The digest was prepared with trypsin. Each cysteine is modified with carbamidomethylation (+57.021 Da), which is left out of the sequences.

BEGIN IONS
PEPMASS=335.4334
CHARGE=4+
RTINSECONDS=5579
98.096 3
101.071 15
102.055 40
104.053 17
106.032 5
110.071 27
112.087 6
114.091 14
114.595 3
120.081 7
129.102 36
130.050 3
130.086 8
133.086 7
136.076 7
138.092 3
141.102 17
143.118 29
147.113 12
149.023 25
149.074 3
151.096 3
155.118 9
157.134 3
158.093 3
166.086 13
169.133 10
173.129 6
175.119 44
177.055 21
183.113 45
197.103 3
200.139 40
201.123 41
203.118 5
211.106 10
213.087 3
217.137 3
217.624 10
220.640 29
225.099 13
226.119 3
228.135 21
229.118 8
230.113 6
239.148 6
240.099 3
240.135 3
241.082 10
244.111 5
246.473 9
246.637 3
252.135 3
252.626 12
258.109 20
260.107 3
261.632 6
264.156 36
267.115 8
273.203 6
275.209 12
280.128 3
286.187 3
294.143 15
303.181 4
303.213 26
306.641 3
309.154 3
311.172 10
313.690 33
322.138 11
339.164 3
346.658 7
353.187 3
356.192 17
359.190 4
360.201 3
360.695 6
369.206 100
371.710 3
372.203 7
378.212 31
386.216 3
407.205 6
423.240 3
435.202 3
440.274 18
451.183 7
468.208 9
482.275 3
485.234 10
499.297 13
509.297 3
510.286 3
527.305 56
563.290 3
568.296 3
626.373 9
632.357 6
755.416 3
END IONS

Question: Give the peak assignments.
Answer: [(101.071, "imm. Q"), (102.055, "imm. E"), (110.071, "imm. H"), (112.087, "imm. R-NH3"), (158.093, "y1-NH3"), (175.119, "y1"), (197.103, "internal-SH-CO"), (200.139, "a2"), (201.123, "internal-EV-CO"), (211.106, "b2-NH3"), (220.640, "y3²⁺"), (225.099, "internal-SH"), (228.135, "b2"), (229.118, "internal-EV"), (230.113, "internal-QE-CO"), (240.099, "internal-QE-H2O"), (246.637, "y8⁴⁺"), (258.109, "internal-QE"), (264.156, "y4²⁺"), (286.187, "y2-NH3"), (303.213, "y2"), (313.690, "y5²⁺"), (339.164, "b3-NH3"), (356.192, "b3"), (369.206, "y6-H2O²⁺"), (378.212, "y6²⁺"), (440.274, "y3"), (468.208, "b4-NH3"), (485.234, "b4"), (509.297, "y4-H2O"), (527.305, "y4"), (626.373, "y5"), (755.416, "y6")]

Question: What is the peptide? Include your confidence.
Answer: NIQEVEVSHKR
Estimated probability: 99%